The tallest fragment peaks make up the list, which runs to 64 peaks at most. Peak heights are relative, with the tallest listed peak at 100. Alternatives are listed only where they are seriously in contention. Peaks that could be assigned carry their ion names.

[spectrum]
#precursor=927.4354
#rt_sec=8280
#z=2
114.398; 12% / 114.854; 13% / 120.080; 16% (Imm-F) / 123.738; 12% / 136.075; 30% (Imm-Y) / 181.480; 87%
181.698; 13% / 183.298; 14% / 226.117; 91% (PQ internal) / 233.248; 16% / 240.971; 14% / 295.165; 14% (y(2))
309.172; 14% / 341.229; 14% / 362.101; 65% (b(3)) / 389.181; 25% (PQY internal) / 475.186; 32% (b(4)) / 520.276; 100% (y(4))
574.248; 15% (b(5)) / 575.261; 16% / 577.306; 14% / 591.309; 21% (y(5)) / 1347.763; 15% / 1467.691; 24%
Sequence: DMDLVEVNEAFAPQYL
Confidence: very likely
Other contenders: none
PTMs: none; Calculated mass: 1852.8553 Da; Precursor error: +0.5 ppm; Explained intensity: 59%; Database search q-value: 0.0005; Protein match: 3-ketoacyl-CoA thiolase, mitochondrial (ACAA2, P42765); Protein positions: 313-328; Taxon: Homo sapiens

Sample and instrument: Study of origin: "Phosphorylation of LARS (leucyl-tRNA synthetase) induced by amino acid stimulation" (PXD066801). Sample source (organism): Homo sapiens. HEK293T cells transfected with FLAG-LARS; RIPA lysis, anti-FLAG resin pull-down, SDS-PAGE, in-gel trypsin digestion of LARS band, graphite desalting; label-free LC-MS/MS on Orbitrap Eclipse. The sample: strain: HEK293T; material: cells; genotype: overexpression of FLAG-tagged LARS; extract: anti-FLAG affinity purification, in-gel digest of LARS band. Digestion: trypsin. These spectra were measured on Orbitrap Eclipse.